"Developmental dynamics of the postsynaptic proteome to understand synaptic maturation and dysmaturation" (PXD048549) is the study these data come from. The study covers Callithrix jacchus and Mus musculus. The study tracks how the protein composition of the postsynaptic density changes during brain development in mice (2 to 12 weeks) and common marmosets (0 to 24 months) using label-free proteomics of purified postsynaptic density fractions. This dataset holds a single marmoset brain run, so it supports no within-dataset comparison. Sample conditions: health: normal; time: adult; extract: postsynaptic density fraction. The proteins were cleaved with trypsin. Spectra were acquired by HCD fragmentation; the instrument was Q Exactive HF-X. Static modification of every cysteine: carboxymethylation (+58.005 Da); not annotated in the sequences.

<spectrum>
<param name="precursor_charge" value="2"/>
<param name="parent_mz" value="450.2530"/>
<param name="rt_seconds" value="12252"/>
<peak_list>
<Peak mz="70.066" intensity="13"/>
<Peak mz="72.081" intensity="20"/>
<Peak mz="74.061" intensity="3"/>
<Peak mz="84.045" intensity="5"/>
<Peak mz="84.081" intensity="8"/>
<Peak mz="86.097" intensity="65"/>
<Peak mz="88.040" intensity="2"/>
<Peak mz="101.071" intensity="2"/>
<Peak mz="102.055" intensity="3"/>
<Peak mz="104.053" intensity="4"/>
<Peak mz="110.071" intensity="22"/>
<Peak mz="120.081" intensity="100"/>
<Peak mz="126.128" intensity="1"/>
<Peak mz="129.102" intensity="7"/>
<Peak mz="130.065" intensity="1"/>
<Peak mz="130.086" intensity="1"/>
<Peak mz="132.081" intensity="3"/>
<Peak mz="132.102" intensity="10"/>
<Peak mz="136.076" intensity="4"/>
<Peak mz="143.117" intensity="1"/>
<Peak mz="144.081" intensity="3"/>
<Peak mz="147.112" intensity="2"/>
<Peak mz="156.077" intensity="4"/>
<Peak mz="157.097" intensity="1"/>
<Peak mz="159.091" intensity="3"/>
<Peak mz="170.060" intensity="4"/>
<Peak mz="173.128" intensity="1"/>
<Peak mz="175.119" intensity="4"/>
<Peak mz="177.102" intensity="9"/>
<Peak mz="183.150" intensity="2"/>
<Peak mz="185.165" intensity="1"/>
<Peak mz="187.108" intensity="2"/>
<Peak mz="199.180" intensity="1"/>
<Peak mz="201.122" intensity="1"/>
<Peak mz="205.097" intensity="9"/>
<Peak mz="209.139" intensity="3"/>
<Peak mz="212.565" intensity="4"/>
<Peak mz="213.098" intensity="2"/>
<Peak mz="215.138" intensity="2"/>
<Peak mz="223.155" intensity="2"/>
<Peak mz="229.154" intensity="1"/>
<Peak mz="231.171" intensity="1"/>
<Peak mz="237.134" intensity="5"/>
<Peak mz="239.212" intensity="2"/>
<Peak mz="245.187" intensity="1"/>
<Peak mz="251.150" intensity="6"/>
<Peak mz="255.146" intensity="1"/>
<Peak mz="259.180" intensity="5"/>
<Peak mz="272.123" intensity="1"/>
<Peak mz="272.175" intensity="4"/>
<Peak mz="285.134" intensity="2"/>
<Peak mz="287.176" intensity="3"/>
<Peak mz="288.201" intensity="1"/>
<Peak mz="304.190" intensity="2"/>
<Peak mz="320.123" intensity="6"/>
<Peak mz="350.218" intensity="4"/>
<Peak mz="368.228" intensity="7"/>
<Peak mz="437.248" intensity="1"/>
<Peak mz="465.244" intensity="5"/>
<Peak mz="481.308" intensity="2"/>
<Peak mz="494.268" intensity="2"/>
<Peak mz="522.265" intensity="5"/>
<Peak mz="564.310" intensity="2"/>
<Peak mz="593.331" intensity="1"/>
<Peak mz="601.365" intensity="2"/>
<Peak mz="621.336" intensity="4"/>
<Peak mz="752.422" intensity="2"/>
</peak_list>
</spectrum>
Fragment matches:
m/z 72.081: immonium V
m/z 86.097: immonium L/I
m/z 88.040: immonium D
m/z 110.071: immonium H
m/z 120.081: immonium F
m/z 132.102: y1
m/z 177.102: a2
m/z 205.097: b2
m/z 209.139: internal-HV-CO
m/z 223.155: internal-LH-CO
m/z 231.171: y2
m/z 237.134: internal-HV
m/z 251.150: internal-LH
m/z 272.123: internal-GDV
m/z 320.123: b3
m/z 350.218: y3-H2O
m/z 368.228: y3
m/z 465.244: internal-DVLH
m/z 481.308: y4
m/z 752.422: y7
Candidates, best first:
1) FGDVLHVI | probable
Mods: none; Molecular formula: C43H66N10O11; Precursor error: +0.2 ppm; Bonds covered: 7 of 7; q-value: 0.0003; Observed mass: 898.491 Da; Termini: one end was not made by the enzyme